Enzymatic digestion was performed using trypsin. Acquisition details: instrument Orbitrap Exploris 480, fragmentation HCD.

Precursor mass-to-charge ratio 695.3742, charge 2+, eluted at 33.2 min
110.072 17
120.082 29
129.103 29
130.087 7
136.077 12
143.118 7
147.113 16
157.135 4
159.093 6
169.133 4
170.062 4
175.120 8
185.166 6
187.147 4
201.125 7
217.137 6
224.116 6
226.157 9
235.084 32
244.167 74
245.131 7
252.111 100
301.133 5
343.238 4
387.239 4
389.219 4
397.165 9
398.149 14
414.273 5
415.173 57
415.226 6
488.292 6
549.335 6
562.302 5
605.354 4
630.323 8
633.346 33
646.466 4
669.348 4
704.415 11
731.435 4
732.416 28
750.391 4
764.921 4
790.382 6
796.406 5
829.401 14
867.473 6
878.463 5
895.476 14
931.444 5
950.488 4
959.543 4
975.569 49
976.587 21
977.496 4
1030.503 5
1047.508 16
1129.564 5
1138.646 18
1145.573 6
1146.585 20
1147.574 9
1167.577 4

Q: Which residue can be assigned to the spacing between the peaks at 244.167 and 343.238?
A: The distance between the peaks is 99.071, which fits the residue mass of valine (V), 99.068.

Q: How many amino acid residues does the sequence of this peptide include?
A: It contains 12 residues.

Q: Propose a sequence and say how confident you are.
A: NHYPFGLFAVPK (prob. 99%)

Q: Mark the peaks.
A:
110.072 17 imm. H
120.082 29 imm. F
129.103 29 y1-18
130.087 7 y1-17
136.077 12 imm. Y
143.118 7 n/a
147.113 16 y1
157.135 4 n/a
159.093 6 n/a
169.133 4 n/a
170.062 4 n/a
175.120 8 n/a
185.166 6 n/a
187.147 4 n/a
201.125 7 n/a
217.137 6 internal PF-28
224.116 6 a2
226.157 9 y2-18
235.084 32 b2-17
244.167 74 y2
245.131 7 internal PF
252.111 100 b2
301.133 5 internal HY
343.238 4 y3
387.239 4 n/a
389.219 4 internal GLFA
397.165 9 b3-18
398.149 14 b3-17
414.273 5 y4
415.173 57 b3
415.226 6 n/a
488.292 6 y9^2+
549.335 6 n/a
562.302 5 internal PFGLF
605.354 4 n/a
630.323 8 n/a
633.346 33 internal PFGLFA
646.466 4 n/a
669.348 4 n/a
704.415 11 n/a
731.435 4 y7
732.416 28 n/a
750.391 4 n/a
764.921 4 n/a
790.382 6 n/a
796.406 5 n/a
829.401 14 b7
867.473 6 n/a
878.463 5 n/a
895.476 14 n/a
931.444 5 n/a
950.488 4 n/a
959.543 4 n/a
975.569 49 y9
976.587 21 n/a
977.496 4 n/a
1030.503 5 b9-17
1047.508 16 b9
1129.564 5 b10-17
1138.646 18 y10
1145.573 6 n/a
1146.585 20 b10
1147.574 9 n/a
1167.577 4 n/a

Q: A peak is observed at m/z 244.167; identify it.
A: mz=244.167; ion=y2; description=the last 2 residues (PK), charge 1+

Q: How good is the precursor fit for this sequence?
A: The error is +7.0 ppm, given a calculated m/z of 695.3693.

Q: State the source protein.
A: Phenylacetate-coenzyme A ligase (C3Y92_11740, A0A4P6HLJ0, Solidesulfovibrio carbinolicus), residues 70 to 81.